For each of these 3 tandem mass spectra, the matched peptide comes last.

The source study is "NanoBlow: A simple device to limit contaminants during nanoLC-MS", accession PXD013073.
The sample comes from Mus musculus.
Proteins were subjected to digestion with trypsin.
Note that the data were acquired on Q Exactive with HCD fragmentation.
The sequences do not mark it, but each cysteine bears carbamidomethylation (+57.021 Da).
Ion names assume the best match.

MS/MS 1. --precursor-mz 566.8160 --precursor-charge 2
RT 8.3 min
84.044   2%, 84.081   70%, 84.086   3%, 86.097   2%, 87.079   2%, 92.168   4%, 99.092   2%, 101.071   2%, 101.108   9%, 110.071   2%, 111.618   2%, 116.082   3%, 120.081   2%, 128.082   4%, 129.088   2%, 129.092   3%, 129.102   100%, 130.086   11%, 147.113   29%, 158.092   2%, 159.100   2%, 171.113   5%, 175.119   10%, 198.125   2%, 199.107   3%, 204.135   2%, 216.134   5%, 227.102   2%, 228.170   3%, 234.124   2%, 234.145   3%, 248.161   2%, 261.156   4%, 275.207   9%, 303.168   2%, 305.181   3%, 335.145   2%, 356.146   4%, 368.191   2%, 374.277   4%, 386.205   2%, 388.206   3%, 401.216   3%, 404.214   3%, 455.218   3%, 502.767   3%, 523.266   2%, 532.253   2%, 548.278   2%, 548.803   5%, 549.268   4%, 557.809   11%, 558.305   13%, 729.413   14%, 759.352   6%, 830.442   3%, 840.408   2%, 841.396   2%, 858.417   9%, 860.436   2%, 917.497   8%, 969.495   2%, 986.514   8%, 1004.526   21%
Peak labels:
y1-18: 129.102
Imm-K-17: 84.081
y1: 147.113
y9: 1004.526
y6: 729.413
parent-17(2+): 558.305
y1-17: 130.086
parent-18(2+): 557.809
y2: 275.207
b8: 858.417
a1: 101.108
y8: 917.497
b9: 986.514
b7: 759.352
b2: 216.134
internal-PEE: 356.146
y3: 374.277
b2-17: 199.107
b4: 404.214
y9(2+): 502.767
b9-17: 969.495
b3: 303.168
b4-18: 386.205
b2-18: 198.125
b8-18: 840.408
b8-17: 841.396
Imm-E-18: 84.044
Putative IDs:
* KSSTPEEVKK	firm, 99%
Molecular formula: C48H85N13O18 | Precursor mass error: +3.4 ppm | Observed mass: 1131.617 Da | Order not fixed by the main ion series: P5-E7

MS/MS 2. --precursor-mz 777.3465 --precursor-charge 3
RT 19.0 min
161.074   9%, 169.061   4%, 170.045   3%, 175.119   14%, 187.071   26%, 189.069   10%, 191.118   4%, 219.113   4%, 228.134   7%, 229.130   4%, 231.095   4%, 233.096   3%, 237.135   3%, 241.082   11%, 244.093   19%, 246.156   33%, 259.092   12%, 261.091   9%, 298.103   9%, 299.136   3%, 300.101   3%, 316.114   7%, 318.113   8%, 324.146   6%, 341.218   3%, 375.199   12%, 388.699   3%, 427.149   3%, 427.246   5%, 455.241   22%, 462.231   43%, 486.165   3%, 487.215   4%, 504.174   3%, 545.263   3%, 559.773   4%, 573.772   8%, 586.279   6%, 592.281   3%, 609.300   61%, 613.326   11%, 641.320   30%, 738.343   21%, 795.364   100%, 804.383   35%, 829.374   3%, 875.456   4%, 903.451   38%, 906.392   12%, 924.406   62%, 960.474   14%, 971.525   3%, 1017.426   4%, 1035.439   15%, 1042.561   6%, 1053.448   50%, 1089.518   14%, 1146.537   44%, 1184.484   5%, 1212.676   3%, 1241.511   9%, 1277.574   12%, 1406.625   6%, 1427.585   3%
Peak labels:
y7: 795.364
y8: 924.406
y5: 609.300
y9: 1053.448
b10: 1146.537
y4: 462.231
b7: 903.451
b6: 804.383
y2: 246.156
b5: 641.320
internal-GE: 187.071
b4: 455.241
y6: 738.343
internal-GEG: 244.093
y9-18: 1035.439
b8: 960.474
b9: 1089.518
y1: 175.119
y3: 375.199
internal-EE: 259.092
b11: 1277.574
y8-18: 906.392
internal-EE-18: 241.082
a5: 613.326
internal-GM: 189.069
y11: 1241.511
internal-ME: 261.091
internal-GM-28: 161.074
internal-EEG-18: 298.103
internal-EGM: 318.113
b10(2+): 573.772
internal-EEG: 316.114
internal-HW: 324.146
b12: 1406.625
internal-VHWY: 586.279
a4: 427.246
y10: 1184.484
y2-17: 229.130
a7: 875.456
a2: 191.118
b2: 219.113
internal-GE-18: 169.061
internal-ME-28: 233.096
b9(2+): 545.263
internal-EGM-18: 300.101
y13: 1427.585
internal-VH: 237.135
Putative IDs:
* AFVHWYVGEGMEEGEFSEAR	firm, 99%
Molecular formula: C105H144N26O33S | Precursor mass error: +2.9 ppm | Observed mass: 2329.018 Da | Order not fixed by the main ion series: A1-F2, V3-H4

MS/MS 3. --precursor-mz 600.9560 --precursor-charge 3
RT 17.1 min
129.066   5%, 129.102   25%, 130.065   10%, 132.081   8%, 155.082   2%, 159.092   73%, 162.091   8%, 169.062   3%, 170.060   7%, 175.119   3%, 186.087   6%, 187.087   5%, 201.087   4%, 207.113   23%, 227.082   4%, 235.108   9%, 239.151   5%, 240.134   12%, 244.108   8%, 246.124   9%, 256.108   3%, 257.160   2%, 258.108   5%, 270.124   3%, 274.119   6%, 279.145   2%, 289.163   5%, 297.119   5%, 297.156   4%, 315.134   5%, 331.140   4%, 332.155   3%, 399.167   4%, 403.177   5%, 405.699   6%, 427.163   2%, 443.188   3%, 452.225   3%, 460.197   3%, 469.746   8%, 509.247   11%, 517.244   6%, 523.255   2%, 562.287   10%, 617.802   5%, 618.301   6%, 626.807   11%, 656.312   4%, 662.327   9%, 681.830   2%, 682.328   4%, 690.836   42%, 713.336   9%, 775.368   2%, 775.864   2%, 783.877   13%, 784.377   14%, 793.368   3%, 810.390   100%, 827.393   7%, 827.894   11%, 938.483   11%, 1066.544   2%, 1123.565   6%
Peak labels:
y8: 810.390
Imm-W: 159.092
y14(2+): 690.836
a2: 207.113
y15(2+) iso1: 784.377
y15(2+): 783.877
y5: 509.247
y9: 938.483
y16(2+) iso1: 827.894
y12(2+): 626.807
y11(2+): 562.287
y13(2+): 662.327
y7: 713.336
internal-SW-28: 246.124
b2: 235.108
y9(2+): 469.746
internal-WG: 244.108
y16(2+): 827.393
y8(2+): 405.699
y11: 1123.565
internal-GQ: 186.087
internal-SW: 274.119
y12-18(2+) iso1: 618.301
internal-GAE: 258.108
y12-18(2+): 617.802
b3-18: 403.177
internal-GA: 129.066
y3: 289.163
internal-AE: 201.087
internal-SWG: 331.140
y6: 656.312
y14-17(2+): 682.328
y8-17: 793.368
b4-18: 460.197
y4: 452.225
y1: 175.119
internal-SW-18: 256.108
y15-17(2+) iso1: 775.864
y10: 1066.544
y14-18(2+): 681.830
internal-PG: 155.082
internal-QK: 257.160
y15-17(2+): 775.368
Putative IDs:
* FSWGAEGQKPGFGYGGR	firm, 99%
Molecular formula: C83H113N23O23 | Precursor mass error: +4.6 ppm | Observed mass: 1799.846 Da | Order not fixed by the main ion series: none